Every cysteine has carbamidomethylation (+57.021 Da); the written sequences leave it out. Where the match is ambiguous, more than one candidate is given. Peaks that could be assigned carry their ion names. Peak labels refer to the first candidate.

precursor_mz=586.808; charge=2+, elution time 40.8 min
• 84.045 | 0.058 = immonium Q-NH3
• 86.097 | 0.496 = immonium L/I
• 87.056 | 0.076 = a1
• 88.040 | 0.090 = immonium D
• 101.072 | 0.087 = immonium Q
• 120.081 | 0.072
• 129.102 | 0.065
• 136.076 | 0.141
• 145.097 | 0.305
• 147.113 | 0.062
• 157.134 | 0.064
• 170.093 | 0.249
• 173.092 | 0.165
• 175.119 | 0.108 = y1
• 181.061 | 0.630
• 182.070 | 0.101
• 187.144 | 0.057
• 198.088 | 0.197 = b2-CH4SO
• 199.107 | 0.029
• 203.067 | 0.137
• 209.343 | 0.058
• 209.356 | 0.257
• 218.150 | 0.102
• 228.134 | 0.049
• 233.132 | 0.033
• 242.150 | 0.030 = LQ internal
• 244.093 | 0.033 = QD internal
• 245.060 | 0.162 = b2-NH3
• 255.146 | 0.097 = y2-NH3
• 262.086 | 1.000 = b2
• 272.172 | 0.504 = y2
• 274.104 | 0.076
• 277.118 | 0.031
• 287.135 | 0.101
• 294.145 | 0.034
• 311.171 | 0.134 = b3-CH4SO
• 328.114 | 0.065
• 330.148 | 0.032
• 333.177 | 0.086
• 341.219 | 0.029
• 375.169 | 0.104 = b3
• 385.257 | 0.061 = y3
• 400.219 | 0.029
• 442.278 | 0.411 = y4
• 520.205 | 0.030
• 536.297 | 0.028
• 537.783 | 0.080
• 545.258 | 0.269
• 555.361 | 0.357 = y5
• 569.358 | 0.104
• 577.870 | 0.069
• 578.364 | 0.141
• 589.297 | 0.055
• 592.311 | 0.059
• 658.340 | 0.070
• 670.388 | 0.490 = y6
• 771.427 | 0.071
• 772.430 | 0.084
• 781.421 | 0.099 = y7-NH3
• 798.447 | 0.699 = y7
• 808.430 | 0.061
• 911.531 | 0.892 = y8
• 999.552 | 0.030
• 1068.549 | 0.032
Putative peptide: NM(ox)LQDLGLPR (near certain, 99%)
Mods: oxidation on M2
Share of listed intensity explained: 59%
Bond coverage: 8 of 9
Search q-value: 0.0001
Protein: Slr0058 protein (slr0058, Q55149)
Protein's organism: Synechocystis sp.
Order taken from the database: N1-M2

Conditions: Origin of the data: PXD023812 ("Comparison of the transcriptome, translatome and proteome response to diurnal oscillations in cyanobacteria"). The biological source of the sample is Synechocystis sp. PCC 6803 substr. GT-I. Sample conditions: strain: PCC 6803 substrain GT-I; material: cells; medium: BG-11; setting: turbidostat photobioreactor, artificial day-night light regime, 7% CO2. Digestion enzyme: trypsin. Measured on Q Exactive HF (HCD).